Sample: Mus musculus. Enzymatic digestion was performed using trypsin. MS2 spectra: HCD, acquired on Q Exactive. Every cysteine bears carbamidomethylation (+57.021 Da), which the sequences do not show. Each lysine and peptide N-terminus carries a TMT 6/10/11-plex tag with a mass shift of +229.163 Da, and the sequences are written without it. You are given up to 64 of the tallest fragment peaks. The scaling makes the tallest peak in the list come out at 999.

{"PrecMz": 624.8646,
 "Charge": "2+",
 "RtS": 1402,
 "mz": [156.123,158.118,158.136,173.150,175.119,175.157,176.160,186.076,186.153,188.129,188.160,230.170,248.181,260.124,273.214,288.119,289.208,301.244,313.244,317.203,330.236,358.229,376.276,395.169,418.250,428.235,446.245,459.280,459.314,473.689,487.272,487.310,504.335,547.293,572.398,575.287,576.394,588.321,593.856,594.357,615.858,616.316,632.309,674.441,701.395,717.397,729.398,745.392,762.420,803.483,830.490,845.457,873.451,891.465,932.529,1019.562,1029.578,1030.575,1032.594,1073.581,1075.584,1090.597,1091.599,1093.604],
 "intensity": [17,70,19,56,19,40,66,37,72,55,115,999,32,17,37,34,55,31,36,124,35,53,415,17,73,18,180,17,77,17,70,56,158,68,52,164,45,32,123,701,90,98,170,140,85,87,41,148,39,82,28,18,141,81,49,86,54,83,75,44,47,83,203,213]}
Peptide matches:
1. SEEGLQK - 99%
Theoretical neutral mass: 1247.7127 Da
Precursor mass error: +1.5 ppm
Intensity explained: 50%
From protein: 11-beta-hydroxysteroid dehydrogenase 1 (Hsd11b1, P50172)
Residues the ladder does not order: none
Peak assignments: y1 = 376.28; y2 = 504.34; y4 = 674.44; y5 = 803.48; y6 = 932.53; b1 = 317.20; b2 = 446.25; b3 = 575.29; b4 = 632.31; b5 = 745.39; b6 = 873.45; y2-NH3 = 487.31; b2-H2O = 428.24; a1 = 289.21; a2 = 418.25; a3 = 547.29; a5 = 717.40; a6 = 845.46; precursor-H2O(2+) = 615.86; intact tag = 230.17